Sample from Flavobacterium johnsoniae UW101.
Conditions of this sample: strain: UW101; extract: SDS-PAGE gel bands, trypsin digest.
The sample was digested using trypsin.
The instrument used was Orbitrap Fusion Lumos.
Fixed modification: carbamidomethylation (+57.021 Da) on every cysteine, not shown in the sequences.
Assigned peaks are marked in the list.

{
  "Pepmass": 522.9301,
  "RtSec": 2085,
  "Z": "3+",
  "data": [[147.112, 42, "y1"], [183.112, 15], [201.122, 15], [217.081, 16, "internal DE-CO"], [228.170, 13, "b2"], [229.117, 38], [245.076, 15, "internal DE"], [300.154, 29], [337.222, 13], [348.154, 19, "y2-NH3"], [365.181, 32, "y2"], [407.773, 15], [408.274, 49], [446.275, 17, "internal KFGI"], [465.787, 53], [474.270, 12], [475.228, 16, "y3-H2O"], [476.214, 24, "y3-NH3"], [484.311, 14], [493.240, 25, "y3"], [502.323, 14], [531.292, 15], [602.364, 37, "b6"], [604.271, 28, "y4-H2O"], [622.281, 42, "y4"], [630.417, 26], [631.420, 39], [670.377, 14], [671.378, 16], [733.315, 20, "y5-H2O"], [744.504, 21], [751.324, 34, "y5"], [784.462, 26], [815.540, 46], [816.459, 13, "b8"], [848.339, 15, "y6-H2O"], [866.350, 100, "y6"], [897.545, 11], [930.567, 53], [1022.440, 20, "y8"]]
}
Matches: {"VKFGIGVDEEQW(diox)K": 0.90}
Modified residues: dioxidation on W12; Molecular formula: C71H107N17O23; Source protein: Hypothetical lipoprotein (Fjoh_5006, A5F9W8); Residues: 119-131; Species: Flavobacterium johnsoniae; Order not shown by the fragments: V1-K2, F3-I5